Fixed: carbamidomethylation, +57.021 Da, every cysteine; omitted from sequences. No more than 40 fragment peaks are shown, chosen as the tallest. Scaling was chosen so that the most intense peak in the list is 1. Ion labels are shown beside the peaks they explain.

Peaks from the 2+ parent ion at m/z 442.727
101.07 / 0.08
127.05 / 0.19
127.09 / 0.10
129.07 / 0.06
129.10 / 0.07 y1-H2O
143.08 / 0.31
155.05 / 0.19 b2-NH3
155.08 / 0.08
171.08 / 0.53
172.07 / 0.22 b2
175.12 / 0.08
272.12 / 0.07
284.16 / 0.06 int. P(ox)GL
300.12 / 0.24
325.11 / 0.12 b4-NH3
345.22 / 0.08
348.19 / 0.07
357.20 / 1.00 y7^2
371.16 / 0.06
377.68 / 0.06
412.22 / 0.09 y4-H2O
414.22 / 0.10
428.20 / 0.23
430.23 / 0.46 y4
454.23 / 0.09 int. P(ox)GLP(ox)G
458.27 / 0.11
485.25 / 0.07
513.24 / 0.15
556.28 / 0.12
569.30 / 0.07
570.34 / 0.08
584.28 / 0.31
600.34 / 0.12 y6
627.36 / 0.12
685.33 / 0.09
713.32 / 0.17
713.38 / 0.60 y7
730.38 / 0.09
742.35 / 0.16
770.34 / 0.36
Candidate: GNP(ox)GLP(ox)GP(ox)K (75%)

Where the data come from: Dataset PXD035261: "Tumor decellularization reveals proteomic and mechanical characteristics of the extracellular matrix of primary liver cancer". The sample was obtained from Homo sapiens. Cleavage enzyme: trypsin. Setup: Orbitrap Fusion Lumos, HCD.